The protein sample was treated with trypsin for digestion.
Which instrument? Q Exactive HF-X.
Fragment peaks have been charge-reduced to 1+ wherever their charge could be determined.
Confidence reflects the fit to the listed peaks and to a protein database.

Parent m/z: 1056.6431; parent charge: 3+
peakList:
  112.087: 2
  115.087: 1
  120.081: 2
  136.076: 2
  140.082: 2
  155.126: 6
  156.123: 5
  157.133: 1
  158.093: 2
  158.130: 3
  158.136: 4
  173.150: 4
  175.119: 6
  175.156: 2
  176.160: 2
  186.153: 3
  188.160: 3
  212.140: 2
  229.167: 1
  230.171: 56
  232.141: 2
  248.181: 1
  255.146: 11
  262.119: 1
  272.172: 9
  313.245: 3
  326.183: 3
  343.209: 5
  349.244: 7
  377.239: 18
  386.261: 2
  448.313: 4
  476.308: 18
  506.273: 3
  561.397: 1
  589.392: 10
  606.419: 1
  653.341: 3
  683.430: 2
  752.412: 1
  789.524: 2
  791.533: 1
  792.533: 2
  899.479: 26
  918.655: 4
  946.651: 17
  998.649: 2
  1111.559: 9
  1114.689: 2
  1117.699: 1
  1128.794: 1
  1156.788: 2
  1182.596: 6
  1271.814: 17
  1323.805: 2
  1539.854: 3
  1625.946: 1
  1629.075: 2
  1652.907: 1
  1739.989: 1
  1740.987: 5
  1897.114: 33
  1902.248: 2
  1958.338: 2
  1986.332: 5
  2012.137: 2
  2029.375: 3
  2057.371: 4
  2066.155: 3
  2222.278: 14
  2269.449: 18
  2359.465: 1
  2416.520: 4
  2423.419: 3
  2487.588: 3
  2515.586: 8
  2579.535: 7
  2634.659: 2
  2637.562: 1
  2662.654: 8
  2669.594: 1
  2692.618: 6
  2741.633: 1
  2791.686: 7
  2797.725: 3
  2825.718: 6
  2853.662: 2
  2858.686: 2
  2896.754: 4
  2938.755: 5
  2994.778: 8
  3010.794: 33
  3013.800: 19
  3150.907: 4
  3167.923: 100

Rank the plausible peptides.
(+229.16)-FVIK(+229.16)PIDK(+229.16)K(+229.16)APDFVFYAPR (confidence 99%)

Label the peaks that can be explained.
p	3167.923
intact tag	230.171
y12	1897.114
y7	899.479
b2	476.308
b1	377.239
b12	2269.449
b4	946.651
b7	1271.814
y15	2222.278
y2-NH3	255.146
b3	589.392
y2	272.172
y9	1111.559
b15	2662.654
b14	2515.586
y16	2579.535
a1	349.244
y18	2791.686
y10	1182.596
y1	175.119
b16	2825.718
y17	2692.618
b9	1986.332
y3	343.209
b17	2896.754
b13	2416.520
a4	918.655
b10	2057.371
a2	448.313
a10	2029.375
a14	2487.588
y5	653.341
a16	2797.725
y4	506.273
y3-NH3	326.183
y11	1539.854
y13	2012.137
a9	1958.338
immonium F	120.081
immonium R-NH3	112.087
b6	1156.788
b8	1629.075
a15	2634.659
internal K(+229.16)PID	683.430
y1-NH3	158.093
immonium Y	136.076
a6	1128.794
a3	561.397
y6	752.412

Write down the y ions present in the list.
y1, y2, y3, y4, y5, y6, y7, y9, y10, y11, y12, y13, y15, y16, y17 and y18.